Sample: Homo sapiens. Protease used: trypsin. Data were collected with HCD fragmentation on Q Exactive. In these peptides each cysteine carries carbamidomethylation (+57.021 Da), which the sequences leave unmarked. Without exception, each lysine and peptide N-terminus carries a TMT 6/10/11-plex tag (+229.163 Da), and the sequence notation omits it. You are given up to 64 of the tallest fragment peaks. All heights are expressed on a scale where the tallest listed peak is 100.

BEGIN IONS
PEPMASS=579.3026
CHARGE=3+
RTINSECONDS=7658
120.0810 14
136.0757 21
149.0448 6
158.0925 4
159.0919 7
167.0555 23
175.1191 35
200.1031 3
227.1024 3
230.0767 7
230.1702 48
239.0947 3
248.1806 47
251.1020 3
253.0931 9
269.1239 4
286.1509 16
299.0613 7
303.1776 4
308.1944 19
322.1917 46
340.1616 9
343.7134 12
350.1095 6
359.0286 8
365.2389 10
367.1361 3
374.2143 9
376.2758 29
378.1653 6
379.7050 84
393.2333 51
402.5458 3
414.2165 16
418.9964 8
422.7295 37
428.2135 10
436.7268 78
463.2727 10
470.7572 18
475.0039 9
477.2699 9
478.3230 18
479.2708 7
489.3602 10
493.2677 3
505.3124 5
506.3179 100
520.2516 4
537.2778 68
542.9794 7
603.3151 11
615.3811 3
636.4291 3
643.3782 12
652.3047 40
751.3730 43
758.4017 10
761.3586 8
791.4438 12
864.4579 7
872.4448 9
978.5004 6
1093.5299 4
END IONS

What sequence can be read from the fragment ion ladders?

The neutral mass calculated from the precursor m/z 579.3026 and charge 3+ is 1734.886 Da.

Beginning at water plus a proton (19.018), read the y ions from the C-terminus:
y1 175.1191: +156.1013 = R
y2 303.1776: +128.0585 = Q
y3 374.2143: +71.0367 = A
y4 537.2778: +163.0635 = Y
y5 652.3047: +115.0269 = D
y6 751.3730: +99.0683 = V
y7 864.4579: +113.0849 = L/I
y8 978.5004: +114.0425 = N
y9 1093.5299: +115.0295 = D
Delta (MH+ - last y): 642.36 = a gap of unknown composition

b ladder as read from the N-terminus, with a proton (1.007) as the base:
b1 393.2333: +392.2260 = Y with the terminal +229.16
b2 506.3179: +113.0846 = L/I
b3 643.3782: +137.0603 = H
b4 758.4017: +115.0235 = D
b5 872.4448: +114.0431 = N

Matched peptide: YLHDNIVDYAQR. Calculated mass: 1734.889 Da. The steps do not tell L from I, so the letters chosen there are not shown by the ladders.

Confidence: almost certain, 99%
Fragment annotation:
- b2+, 506.32
- b4++, 379.71
- b5++, 436.73
- y4+, 537.28
- b1+, 393.23
- cleaved tag, 230.17
- b3++, 322.19
- y6+, 751.37
- y5+, 652.30
- y1+, 175.12
- imm. Y, 136.08
- a2+, 478.32
- y2-NH3+, 286.15
- b3+, 643.38
- b4+, 758.40
- a1+, 365.24
- b5-NH3++, 428.21
- y3+, 374.21
- b5+, 872.44
- int. HD, 253.09
- y7+, 864.46
- int. DN, 230.08
- int. VDY, 378.17
- y8+, 978.50
- y1-NH3+, 158.09
- y4-NH3+, 520.25
- y2+, 303.18
- y9+, 1093.53
- int. HDN, 367.14
- int. AQ, 200.10
- a3+, 615.38
- b6++, 493.27